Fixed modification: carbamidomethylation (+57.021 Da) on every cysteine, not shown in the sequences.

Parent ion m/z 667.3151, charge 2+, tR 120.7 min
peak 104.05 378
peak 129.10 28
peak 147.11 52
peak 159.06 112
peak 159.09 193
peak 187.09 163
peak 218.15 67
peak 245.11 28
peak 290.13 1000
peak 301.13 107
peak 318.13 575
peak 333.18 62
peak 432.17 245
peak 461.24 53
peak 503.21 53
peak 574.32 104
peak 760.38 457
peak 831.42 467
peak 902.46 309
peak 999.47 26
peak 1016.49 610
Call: MWNAAGELQDAK
Confidence: 99%
Chemical formula: C57H88N16O19S; Monoisotopic mass: 1332.6132 Da; Error: +1.8 ppm; Bond coverage: 9 of 11; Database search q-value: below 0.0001; Source protein: Isocitrate dehydrogenase [NADP] (idh, Q88FS1); Residues: 364-375; Neutral mass: 1332.616 Da; Residues whose order the peaks leave open: M1-W2, G6-E7
Labelled peaks: 104.05 = Imm-M, 129.10 = y1-18, 147.11 = y1, 159.09 = Imm-W, 218.15 = y2, 290.13 = a2, 301.13 = WN internal, 318.13 = b2, 333.18 = y3, 432.17 = b3, 461.24 = y4, 503.21 = b4, 574.32 = y5, 760.38 = y7, 831.42 = y8, 902.46 = y9, 999.47 = y10-17, 1016.49 = y10

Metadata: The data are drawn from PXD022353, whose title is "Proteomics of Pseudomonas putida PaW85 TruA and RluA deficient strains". The sample was sourced from Pseudomonas putida KT2440. Sample conditions: strain: PaW85 (KT2440 isogenic); material: whole cells; genotype: wild type; medium: M9 glucose + casamino acids; time: mid-log phase. The digesting enzyme was trypsin. MS instrument: LTQ Orbitrap XL.